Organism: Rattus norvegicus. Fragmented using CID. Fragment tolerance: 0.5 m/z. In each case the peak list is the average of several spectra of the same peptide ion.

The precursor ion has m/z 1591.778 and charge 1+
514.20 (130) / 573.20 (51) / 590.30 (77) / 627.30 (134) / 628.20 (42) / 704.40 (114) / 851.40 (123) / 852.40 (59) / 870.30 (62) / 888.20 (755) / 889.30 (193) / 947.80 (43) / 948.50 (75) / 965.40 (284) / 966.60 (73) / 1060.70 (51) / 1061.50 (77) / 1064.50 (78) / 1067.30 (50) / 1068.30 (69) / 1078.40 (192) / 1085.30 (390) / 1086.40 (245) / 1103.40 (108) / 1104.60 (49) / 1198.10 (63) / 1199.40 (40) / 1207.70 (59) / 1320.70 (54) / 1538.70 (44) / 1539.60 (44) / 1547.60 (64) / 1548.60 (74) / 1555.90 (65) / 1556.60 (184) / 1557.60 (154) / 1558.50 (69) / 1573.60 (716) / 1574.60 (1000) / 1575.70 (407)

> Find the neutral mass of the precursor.
That works out to 1590.771 Da: (m/z − 1.00728) × 1.

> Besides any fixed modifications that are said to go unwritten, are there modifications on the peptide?
Yes. Present: cyclised carbamidomethylation on C1.

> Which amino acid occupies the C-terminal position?
K, lysine.

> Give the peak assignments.
1574.60 -> prec-NH3, 888.20 -> b7, 1573.60 -> prec-H2O, 1085.30 -> b9-H2O, 965.40 -> y8, 1086.40 -> b9-H2O isotope, 889.30 -> b7 isotope, 1078.40 -> y9, 627.30 -> b5, 514.20 -> b4, 851.40 -> y7, 704.40 -> y6, 1103.40 -> b9, 966.60 -> y8 isotope, 870.30 -> b7-H2O, 852.40 -> y7 isotope, 1320.70 -> y11, 1104.60 -> b9 isotope, 628.20 -> b5 isotope

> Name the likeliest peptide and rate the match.
1. C[Pyro-carbamidomethyl]QLEINFNTLQTK (confidence 0.99)

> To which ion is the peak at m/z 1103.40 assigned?
m/z: 1103.40 | Ion: b9 | Description: the first 9 residues (CQLEINFNT), charge 1+

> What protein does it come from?
Alpha-actinin-1 (Actn1, Q9Z1P2), residues 332 to 344 (other genes whose proteins hold it: 1).

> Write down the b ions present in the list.
b4, b5, b7 and b9.

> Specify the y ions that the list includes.
y6, y7, y8, y9 and y11.